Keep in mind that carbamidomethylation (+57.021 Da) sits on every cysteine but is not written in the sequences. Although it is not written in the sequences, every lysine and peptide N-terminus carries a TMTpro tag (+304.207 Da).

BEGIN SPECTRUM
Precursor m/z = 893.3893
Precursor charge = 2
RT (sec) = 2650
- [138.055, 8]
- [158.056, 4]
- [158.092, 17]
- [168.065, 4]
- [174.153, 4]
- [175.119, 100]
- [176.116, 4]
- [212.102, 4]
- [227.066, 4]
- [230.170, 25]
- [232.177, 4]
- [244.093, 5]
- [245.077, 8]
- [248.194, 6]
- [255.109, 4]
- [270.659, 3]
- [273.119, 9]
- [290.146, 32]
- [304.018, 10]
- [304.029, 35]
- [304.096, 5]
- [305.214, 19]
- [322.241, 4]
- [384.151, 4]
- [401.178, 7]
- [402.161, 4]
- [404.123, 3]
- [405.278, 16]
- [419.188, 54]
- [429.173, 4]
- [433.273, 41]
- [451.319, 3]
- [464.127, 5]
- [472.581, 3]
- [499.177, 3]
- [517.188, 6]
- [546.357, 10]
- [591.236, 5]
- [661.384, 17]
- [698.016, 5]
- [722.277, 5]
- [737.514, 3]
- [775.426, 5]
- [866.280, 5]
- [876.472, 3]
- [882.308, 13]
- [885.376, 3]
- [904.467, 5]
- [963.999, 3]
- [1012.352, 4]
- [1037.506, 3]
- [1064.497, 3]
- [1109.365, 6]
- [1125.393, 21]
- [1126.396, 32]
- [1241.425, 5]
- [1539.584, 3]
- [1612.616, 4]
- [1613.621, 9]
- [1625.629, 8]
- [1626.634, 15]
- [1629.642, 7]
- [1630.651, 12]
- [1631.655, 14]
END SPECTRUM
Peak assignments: {"y1 +R": 175.119, "y2 +D": 290.146, "y3 +E": 419.188, "y5 +GD": 591.236, "y6 +M": 722.277, "y7 +C": 882.308, "y9 +NE": 1125.393, "b1 +Q": 433.273, "b2 +I": 546.357, "b3 +D": 661.384, "b4 +N": 775.426, "b5 +E": 904.467, "b6 +C": 1064.497, "y1-NH3": 158.092, "y2-NH3": 273.119, "y3-H2O": 401.178, "y3-NH3": 402.161, "y4-NH3": 517.188, "a1": 405.278, "a5": 876.472, "int. DE-H2O": 227.066, "int. NE": 244.093, "int. DE": 245.077, "int. MGD": 304.096, "int. NEC": 404.123, "int. CMGD": 464.127, "intact tag": 305.214}
Sequences that fit:
1. QIDNECMGDEDR | almost certain
Formula: C63[13C]7H113N19[15N]2O29S2
Monoisotopic mass: 1784.7630 Da
Error: +0.6 ppm
Explained intensity: 60%
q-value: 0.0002
Taxon: Rattus norvegicus
Precursor neutral mass: 1784.764 Da

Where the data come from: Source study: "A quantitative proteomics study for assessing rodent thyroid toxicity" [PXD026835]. The material is from Rattus norvegicus. The sample: strain: Wistar (RjHan:WI), male; material: liver; fraction: 2. Digestion enzyme: trypsin. How were the spectra acquired? On Q Exactive HF, using HCD.